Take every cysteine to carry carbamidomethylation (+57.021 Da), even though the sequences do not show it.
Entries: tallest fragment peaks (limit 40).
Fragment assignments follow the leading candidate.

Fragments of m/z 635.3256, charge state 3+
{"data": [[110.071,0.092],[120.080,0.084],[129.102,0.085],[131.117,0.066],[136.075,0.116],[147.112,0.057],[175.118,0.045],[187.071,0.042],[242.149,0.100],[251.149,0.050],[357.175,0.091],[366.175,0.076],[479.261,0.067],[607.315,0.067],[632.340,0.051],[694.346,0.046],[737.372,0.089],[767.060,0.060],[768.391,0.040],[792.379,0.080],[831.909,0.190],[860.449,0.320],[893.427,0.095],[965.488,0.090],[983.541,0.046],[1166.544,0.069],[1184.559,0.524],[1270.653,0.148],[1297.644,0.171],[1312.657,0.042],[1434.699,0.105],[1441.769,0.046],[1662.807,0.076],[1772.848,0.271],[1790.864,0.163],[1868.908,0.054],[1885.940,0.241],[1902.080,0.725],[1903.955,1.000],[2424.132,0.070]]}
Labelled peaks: 175.12 is y1+, 792.38 is y6+, 893.43 is y7+, 1184.56 is y10+, 1297.64 is y11+, 1434.70 is y12+, 1662.81 is y14+, 831.91 is y14++, 1790.86 is y15+, 242.15 is b2+, 357.18 is b3+, 607.32 is b5+, 1166.54 is y10-H2O+, 1772.85 is y15-H2O+, 1903.96 is p+, 366.18 is internal DLH, 479.26 is internal DLHL, 110.07 is Imm-H
First choice: IQDLHLPGHTCALSWR [99%]
Mods: only the fixed ones | Backbone bonds with an ion: 9 of 15 | Source protein: Disintegrin and metalloproteinase domain-containing protein 15 (ADAM15, Q13444) | Residues: 169-184 | Precursor neutral mass: 1902.955 Da | Residues the ladder does not order: P7-H9, C11-W15

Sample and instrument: Derived from Homo sapiens. Sample details: strain: HCT116; material: cells; treatment: DSP crosslinking; extract: immunoprecipitation, on-bead tryptic digest. Peptides were generated by digestion with trypsin. Which instrument? Q Exactive Plus. Fragment m/z values are singly charged equivalents where a charge could be assigned, and as recorded otherwise.